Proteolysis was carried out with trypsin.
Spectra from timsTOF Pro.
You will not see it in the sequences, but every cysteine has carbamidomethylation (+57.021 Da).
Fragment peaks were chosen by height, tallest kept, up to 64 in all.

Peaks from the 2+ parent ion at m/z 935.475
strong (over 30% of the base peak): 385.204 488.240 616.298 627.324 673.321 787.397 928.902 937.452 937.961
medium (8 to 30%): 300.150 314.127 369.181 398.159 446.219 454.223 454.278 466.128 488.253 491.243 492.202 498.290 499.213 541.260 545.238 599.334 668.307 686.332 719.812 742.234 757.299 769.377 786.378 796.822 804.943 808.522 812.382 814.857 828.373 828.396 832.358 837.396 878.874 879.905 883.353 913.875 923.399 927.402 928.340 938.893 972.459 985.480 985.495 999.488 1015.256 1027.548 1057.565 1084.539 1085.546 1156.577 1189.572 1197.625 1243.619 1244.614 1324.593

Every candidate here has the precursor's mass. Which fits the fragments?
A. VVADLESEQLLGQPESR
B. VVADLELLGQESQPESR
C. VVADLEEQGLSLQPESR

Answer: A
The matched b and y ions number 11 for A, 6 for B and 6 for C.

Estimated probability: 0.99
Annotated peaks:
488.240 y4
616.298 y5
673.321 y6
1027.548 y9
1156.577 y10
1243.619 y11
385.204 b4
498.290 b5
627.324 b6
1084.539 b10
1197.625 b11
769.377 y7-NH3
599.334 a6
300.150 internal-ADL
1244.614 y11 M+1